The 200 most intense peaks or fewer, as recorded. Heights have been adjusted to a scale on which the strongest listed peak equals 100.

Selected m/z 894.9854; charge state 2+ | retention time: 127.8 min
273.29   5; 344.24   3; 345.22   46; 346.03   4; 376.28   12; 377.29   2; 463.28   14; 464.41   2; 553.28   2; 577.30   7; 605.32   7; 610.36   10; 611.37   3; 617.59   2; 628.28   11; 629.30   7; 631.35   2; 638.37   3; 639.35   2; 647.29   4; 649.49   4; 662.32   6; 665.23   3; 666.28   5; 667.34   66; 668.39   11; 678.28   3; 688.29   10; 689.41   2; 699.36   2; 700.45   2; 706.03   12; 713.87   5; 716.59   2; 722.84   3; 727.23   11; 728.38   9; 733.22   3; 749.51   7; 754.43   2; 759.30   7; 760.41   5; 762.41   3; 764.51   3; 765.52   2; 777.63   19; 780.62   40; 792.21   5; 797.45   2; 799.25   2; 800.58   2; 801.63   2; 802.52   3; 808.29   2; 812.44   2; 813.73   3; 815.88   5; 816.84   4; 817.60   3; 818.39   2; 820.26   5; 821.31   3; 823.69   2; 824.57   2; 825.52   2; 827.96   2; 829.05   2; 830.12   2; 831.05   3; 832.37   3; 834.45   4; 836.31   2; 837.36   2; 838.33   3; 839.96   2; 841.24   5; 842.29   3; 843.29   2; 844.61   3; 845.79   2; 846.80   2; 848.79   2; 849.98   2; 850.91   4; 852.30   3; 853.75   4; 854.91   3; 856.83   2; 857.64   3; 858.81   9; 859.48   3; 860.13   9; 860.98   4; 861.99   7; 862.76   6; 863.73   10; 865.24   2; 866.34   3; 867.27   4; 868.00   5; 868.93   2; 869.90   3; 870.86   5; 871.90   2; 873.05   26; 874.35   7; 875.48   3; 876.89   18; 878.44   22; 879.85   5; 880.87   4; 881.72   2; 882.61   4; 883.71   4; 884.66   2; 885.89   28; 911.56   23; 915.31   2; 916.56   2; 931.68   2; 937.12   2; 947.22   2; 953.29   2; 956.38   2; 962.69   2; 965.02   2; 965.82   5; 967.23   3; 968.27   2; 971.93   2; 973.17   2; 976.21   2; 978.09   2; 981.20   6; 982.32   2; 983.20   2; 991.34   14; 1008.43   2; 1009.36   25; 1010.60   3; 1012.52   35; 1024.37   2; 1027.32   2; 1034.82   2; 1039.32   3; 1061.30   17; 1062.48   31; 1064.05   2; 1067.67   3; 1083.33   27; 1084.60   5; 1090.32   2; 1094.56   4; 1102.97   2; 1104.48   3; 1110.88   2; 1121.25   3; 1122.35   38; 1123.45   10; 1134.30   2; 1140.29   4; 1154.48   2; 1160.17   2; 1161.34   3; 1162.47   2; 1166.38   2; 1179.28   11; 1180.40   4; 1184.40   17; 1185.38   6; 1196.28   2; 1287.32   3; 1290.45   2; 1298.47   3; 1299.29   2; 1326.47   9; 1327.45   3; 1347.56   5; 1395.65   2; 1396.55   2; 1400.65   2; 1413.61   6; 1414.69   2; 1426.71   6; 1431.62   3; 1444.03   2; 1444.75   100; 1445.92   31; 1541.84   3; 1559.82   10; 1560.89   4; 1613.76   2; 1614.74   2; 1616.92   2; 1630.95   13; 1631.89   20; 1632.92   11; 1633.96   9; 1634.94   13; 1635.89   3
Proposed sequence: (tmt)-DPYTATMIGFSK(tmt) (confidence 0.99)
Theoretical neutral mass: 1787.9534 Da
Backbone bonds with an ion: 9 of 11
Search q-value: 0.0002
Protein: TBC1 domain family member 15 (TBC1D15, Q8TC07)
Protein positions: 241-252
Protein's organism: Homo sapiens
Neutral mass: 1787.956 Da
Explained peaks:
345.22 b1
376.28 y1
377.29 y1 isotope
463.28 y2
464.41 y2 isotope
577.30 a3
605.32 b3
610.36 y3
611.37 y3 isotope
667.34 y4
668.39 y4 isotope
688.29 b4-18
689.41 b4-18 isotope
759.30 b5-18
762.41 y5-18
780.62 y5
878.44 b6
885.89 parent-18^2+
911.56 y6
991.34 b7-18
1009.36 b7
1012.52 y7
1104.48 b8-18
1122.35 b8
1123.45 b8 isotope
1184.40 y9
1185.38 y9 isotope
1326.47 b10
1327.45 b10 isotope
1395.65 b11-18
1396.55 b11-18 isotope
1413.61 b11
1414.69 b11 isotope
1426.71 y11-18
1444.75 y11
1445.92 y11 isotope

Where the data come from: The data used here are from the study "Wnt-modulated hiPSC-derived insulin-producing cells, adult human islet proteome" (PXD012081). Taxon: Homo sapiens. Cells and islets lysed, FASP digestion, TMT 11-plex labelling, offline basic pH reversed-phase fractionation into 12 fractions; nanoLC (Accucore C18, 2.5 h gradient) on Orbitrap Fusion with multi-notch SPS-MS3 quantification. Sample conditions: run type: fraction series; material: hiPSC-derived pancreatic endocrine cells and adult pancreatic islets (mixed in TMT pool); extract: basic pH reversed-phase peptide fraction. The peptides come from proteins digested with trypsin. Mass spectrometer: Orbitrap Fusion. Fragmentation method: CID. Low-resolution MS/MS; allow 0.5 m/z on fragment masses.